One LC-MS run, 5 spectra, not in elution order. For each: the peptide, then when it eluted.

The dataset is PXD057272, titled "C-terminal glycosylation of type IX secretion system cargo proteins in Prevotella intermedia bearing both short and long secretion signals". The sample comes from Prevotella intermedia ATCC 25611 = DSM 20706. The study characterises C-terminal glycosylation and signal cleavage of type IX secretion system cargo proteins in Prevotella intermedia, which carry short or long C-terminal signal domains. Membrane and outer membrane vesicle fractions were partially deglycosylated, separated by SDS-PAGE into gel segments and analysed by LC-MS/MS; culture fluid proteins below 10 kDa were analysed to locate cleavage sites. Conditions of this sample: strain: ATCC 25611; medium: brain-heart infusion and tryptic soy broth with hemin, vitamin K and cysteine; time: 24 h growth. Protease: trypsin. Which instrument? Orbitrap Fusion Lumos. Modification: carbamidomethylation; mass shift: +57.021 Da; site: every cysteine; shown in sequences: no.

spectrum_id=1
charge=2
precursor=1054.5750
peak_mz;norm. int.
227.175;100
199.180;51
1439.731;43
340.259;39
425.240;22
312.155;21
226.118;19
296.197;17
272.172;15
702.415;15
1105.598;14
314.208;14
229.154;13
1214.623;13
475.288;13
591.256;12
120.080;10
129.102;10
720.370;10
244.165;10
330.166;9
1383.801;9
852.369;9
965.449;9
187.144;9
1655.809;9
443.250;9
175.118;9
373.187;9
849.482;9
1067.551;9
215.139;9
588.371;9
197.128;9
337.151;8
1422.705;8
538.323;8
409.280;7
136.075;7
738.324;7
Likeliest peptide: LILLSEPQFW(diox)FNLNTLK - probable
Fragment annotation: {"b2": 227.175, "a2": 199.180, "y11": 1439.731, "b3": 340.259, "int. LSE-H2O": 312.155, "int. PQ": 226.118, "int. LLS-H2O": 296.197, "y6": 702.415, "int. LLS": 314.208, "y9": 1214.623, "y4": 475.288, "int. PQFW(diox)": 591.256, "imm(F)": 120.080, "y1-H2O": 129.102, "y11²⁺": 720.370, "int. LSE": 330.166, "int. PQFW(diox)FN": 852.369, "int. TL-CO": 187.144, "y13": 1655.809, "int. LLSE": 443.250, "int. PQF": 373.187, "y7": 849.482, "y8": 1067.551, "int. TL": 215.139, "y5": 588.371, "int. TL-H2O": 197.128, "y11-NH3": 1422.705, "int. PQFW(diox)F": 738.324}
Eluted at 59.0 min

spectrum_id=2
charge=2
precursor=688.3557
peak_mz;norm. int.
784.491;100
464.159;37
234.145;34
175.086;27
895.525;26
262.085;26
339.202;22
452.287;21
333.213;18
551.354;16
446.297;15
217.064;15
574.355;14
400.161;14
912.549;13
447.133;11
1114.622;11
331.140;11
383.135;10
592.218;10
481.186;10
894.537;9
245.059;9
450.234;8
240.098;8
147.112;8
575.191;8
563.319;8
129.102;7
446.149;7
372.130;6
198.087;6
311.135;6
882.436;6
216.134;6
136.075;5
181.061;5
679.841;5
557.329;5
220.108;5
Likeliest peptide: M(ox)NW(ox)QPIQLVSK - probable
Fragment annotation: {"y7": 784.491, "b3": 464.159, "y2": 234.145, "y8-NH3": 895.525, "b2": 262.085, "int. QPI": 339.202, "int. PIQL": 452.287, "y3": 333.213, "int. PIQLV": 551.354, "y4": 446.297, "y5": 574.355, "b3-CH4SO": 400.161, "y8": 912.549, "b3-NH3": 447.133, "y9": 1114.622, "int. W(ox)Q": 331.140, "b4": 592.218, "y8-H2O": 894.537, "b2-NH3": 245.059, "y1": 147.112, "b4-NH3": 575.191, "y1-H2O": 129.102, "b3-H2O": 446.149, "b2-CH4SO": 198.087, "y2-H2O": 216.134, "precursor-NH3²⁺": 679.841, "y5-NH3": 557.329}
Eluted at 37.1 min

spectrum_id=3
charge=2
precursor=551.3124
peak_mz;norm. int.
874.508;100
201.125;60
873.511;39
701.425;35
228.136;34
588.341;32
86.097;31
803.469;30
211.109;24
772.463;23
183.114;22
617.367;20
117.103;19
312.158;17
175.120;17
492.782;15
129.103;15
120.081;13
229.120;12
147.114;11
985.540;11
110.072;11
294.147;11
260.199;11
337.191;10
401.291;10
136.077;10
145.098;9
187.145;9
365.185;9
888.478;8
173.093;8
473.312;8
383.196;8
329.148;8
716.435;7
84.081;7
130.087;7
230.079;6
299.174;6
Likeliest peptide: EVTAIDNVLK - probable
Fragment annotation: {"a2": 201.125, "y8": 873.511, "y6": 701.425, "y5": 588.341, "imm(L/I)": 86.097, "b2-H2O": 211.109, "y7": 772.463, "b3-H2O": 312.158, "y1-H2O": 129.103, "b2": 229.120, "y1": 147.114, "y2": 260.199, "int. TA-CO": 145.098, "int. TA": 173.093, "y4": 473.312, "b4-H2O": 383.196, "int. DNV": 329.148, "imm(K-NH3)": 84.081, "y1-NH3": 130.087, "int. DN": 230.079}
Eluted at 36.7 min

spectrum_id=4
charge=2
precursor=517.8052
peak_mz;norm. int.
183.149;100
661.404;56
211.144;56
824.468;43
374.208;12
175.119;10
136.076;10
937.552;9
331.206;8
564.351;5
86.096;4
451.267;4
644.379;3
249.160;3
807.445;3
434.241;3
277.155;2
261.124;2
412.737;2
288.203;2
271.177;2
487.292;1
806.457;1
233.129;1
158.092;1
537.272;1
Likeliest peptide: PIYPLYLR - secure
Fragment annotation: {"a2": 183.149, "y5": 661.404, "b2": 211.144, "y6": 824.468, "b3": 374.208, "y1": 175.119, "imm(Y)": 136.076, "y7": 937.552, "y5²⁺": 331.206, "y4": 564.351, "imm(L/I)": 86.096, "y3": 451.267, "y5-NH3": 644.379, "int. IY-CO": 249.160, "y6-NH3": 807.445, "y3-NH3": 434.241, "int. IY": 277.155, "int. YP": 261.124, "y6²⁺": 412.737, "y2": 288.203, "y2-NH3": 271.177, "int. IYPL": 487.292, "int. YP-CO": 233.129, "y1-NH3": 158.092, "int. YPLY": 537.272}
Eluted at 46.0 min

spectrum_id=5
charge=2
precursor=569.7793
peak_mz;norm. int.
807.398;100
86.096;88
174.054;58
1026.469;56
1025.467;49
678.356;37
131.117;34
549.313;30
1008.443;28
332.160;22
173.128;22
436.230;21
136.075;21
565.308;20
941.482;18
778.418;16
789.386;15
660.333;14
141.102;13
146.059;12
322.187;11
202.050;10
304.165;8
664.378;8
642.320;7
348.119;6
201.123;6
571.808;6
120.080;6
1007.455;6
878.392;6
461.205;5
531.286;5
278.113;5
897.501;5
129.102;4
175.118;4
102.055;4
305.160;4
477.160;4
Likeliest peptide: IW(diox)EELNRF - probable
Fragment annotation: {"y6": 807.398, "imm(L/I)": 86.096, "y7 iso1": 1026.469, "y7": 1025.467, "y5": 678.356, "y4": 549.313, "y7-NH3": 1008.443, "b2": 332.160, "y3": 436.230, "y6-H2O": 789.386, "y2": 322.187, "a2": 304.165, "int. W(diox)E": 348.119, "imm(F)": 120.080, "y7-H2O": 1007.455, "b3": 461.205, "imm(E)": 102.055, "y2-NH3": 305.160, "int. W(diox)EE": 477.160}
Eluted at 40.5 min